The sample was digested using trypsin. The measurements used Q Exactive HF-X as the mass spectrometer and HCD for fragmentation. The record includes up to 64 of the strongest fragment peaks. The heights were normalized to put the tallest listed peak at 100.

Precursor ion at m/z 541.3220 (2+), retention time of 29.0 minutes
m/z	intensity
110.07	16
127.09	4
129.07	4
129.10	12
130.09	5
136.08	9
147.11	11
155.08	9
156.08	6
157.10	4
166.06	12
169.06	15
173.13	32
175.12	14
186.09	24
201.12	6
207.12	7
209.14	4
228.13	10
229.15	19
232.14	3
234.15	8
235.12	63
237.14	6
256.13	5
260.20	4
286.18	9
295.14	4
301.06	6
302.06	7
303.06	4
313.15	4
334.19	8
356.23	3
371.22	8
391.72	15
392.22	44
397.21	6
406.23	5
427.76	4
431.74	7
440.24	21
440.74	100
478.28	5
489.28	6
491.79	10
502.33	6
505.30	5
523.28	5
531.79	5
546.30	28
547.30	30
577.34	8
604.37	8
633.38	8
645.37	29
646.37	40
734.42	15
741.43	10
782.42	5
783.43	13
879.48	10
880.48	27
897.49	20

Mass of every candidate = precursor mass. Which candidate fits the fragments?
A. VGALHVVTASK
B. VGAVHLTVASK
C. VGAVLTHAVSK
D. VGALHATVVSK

Answer: A
The matched b and y ions number 13 for A, 8 for B, 6 for C and 10 for D.

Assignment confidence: 0.99
Ions assigned: 110.07 H immonium, 129.10 a2, 130.09 y1-NH3, 147.11 y1, 157.10 b2, 228.13 b3, 234.15 y2, 371.22 y7^2, 406.23 y4, 427.76 y8^2, 478.28 b5, 491.79 y10^2, 505.30 y5, 577.34 b6, 604.37 y6, 741.43 y7